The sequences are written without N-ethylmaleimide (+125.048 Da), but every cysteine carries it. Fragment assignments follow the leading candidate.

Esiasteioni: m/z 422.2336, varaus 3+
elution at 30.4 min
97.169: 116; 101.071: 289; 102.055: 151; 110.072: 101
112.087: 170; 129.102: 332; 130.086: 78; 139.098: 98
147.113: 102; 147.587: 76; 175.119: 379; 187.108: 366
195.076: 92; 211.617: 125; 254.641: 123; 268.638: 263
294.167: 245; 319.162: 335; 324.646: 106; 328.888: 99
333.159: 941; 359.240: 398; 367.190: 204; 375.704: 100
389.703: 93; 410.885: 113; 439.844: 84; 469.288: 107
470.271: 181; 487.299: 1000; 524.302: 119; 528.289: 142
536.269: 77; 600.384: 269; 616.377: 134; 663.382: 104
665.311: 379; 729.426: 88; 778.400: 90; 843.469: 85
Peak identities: imm(Q) (101.071); imm(E) (102.055); imm(H) (110.072); imm(R-NH3) (112.087); b2^2+ (147.587); y1 (175.119); b3^2+ (211.617); b4^2+ (268.638); b2 (294.167); b5-NH3^2+ (324.646); b5^2+ (333.159); y3 (359.240); b6^2+ (389.703); y4-H2O (469.288); y4-NH3 (470.271); y4 (487.299); b4 (536.269); y5 (600.384); b5 (665.311); y6 (729.426); b6 (778.400); y7 (843.469)
First choice: RHQNEIQAIR
Match probability: 99%
PTMs: none | Calculated mass: 1263.6796 Da | Share of listed intensity explained: 67% | From protein: Eukaryotic translation initiation factor 3 subunit A (eIF3a, Q9VN25) | Residues: 626-635 | Protein's organism: Drosophila melanogaster | Observed mass: 1263.679 Da | Order not shown by the fragments: R1-H2, A8-I9

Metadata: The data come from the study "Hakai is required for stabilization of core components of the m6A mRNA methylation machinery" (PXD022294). Sample source (organism): Drosophila melanogaster. Recorded for this sample: strain: S2R+; material: cells; genotype: control knockdown (lacZ dsRNA). The digesting enzyme was trypsin. Acquisition: HCD on Q Exactive Plus.